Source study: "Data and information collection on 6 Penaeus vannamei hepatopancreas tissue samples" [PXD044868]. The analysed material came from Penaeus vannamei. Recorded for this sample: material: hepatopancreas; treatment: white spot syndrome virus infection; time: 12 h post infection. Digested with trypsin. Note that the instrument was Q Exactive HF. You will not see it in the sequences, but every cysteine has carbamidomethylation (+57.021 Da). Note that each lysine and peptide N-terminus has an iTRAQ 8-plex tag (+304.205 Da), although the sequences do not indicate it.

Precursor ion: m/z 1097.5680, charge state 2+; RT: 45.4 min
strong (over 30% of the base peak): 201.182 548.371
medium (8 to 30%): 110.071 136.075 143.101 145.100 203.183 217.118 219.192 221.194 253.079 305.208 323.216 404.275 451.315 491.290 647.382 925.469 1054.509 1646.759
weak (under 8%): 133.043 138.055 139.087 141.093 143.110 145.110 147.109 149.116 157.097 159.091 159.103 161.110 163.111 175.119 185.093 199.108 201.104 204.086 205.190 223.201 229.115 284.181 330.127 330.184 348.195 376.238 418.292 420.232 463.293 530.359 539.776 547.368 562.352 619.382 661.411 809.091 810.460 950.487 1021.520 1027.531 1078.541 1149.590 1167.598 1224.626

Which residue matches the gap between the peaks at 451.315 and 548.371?
The difference is 97.056, which corresponds to proline (P), residue mass 97.053.

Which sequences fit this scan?
WGVYDEIGYSGDPK
Confidence: almost certain, 99%

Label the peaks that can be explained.
* 451.315 = y1 +K
* 548.371 = y2 +P
* 1027.531 = y7
* 491.290 = b1 +W
* 647.382 = b3 +GV
* 925.469 = b5 +YD
* 1054.509 = b6 +E
* 1167.598 = b7 +I
* 1224.626 = b8 +G
* 1646.759 = b12
* 530.359 = y2-H2O
* 1149.590 = b7-H2O
* 463.293 = a1
* 619.382 = a3
* 136.075 = immonium Y
* 159.091 = immonium W

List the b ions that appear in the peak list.
b1, b3, b5, b6, b7, b8 and b12.

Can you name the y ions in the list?
y1, y2 and y7.

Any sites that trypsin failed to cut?
Zero.